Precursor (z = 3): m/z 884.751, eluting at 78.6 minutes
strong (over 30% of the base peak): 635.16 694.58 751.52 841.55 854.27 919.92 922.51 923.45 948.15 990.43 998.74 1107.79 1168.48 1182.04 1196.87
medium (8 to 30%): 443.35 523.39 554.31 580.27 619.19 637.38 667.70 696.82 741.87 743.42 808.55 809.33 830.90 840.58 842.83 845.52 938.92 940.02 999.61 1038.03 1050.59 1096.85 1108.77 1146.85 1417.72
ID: TK[+43.0058]AVDVTGPDGSFVQGGAGGGGGGGGFGSR
Est. probability: 65%
Alternative assignments: [+43.0058]-TKAVDVTGPDGSFVQGGAGGGGGGGGFGSR, 15%
Neutral mass: 2651.231 Da
Peak identities for the leading candidate: b4 = 443.35 | y5 = 523.39 | y15 2+ = 554.31 | y7 = 637.38 | y8 = 694.58 | y9 = 751.52 | y10 = 808.55 | b17 2+ = 830.90 | y12 = 922.51 | y12 isotope = 923.45 | y23 2+ = 948.15 | y24 2+ = 998.74 | y14 = 1050.59 | y26-H2O 2+ = 1096.85 | y15 = 1107.79 | y15 isotope = 1108.77 | b14 = 1417.72

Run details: Organisms in this study: Triticum aestivum and [Pennisetum] glaucum subsp. monodii. Comparative physiological and proteomic study of drought stress responses in drought-tolerant and susceptible genotypes of pearl millet (843-22B, ICTP8203) and wheat (White Fife, TRI 5630). Roots, leaves and seeds were collected from well-watered control and drought-stressed plants with four biological replicates per condition to define stay-green and senescence proteome signatures. Sample details: extract: total protein, SDS-PAGE pre-fractionated, in-gel tryptic digest. Digested with trypsin. Spectra from LTQ Orbitrap Elite, fragmentation method CID. Expect fragment mass errors of up to 0.5 m/z.